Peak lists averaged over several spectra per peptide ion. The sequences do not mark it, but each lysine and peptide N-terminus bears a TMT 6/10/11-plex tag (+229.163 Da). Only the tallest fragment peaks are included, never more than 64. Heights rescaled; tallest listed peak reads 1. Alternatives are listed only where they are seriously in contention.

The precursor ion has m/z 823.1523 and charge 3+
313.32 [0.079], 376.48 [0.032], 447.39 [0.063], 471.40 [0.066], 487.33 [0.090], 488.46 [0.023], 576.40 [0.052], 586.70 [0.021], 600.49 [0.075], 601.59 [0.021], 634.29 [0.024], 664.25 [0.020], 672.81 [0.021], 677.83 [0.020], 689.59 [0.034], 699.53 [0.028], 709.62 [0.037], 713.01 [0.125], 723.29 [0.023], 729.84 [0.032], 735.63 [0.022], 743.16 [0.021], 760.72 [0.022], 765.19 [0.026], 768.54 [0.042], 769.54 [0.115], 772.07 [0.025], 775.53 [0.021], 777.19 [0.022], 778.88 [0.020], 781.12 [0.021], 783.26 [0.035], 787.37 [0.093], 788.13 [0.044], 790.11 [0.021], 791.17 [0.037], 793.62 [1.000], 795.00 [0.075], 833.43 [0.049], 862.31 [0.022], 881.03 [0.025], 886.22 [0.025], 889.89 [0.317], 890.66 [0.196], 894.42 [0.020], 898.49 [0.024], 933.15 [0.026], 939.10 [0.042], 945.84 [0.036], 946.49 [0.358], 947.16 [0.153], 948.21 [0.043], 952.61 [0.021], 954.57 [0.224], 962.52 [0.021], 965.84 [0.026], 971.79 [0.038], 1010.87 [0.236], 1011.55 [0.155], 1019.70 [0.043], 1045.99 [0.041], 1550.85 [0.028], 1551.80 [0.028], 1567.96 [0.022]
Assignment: GAIPSLPTETEVLQLIEKA (highly likely)
Formula: C106[13C]8H193N23[15N]2O34 | Intensity explained: 30% | Backbone bonds with an ion: 7 of 18 | Order not fixed by the main ion series: G1-I3, P4-L6, P7-V12, Q14-L15, K18-A19
Marked peaks:
- 447.39: y2
- 576.40: y3
- 689.59: y4
- 471.40: b3
- 768.54: b6
- 713.01: b12 2+
- 769.54: b13 2+
- 889.89: b15 2+
- 946.49: b16 2+
- 1010.87: b17 2+

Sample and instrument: Sample origin: Zea mays. The peptide ions were fragmented by CID. MS2 resolution: low (0.5 m/z tolerance).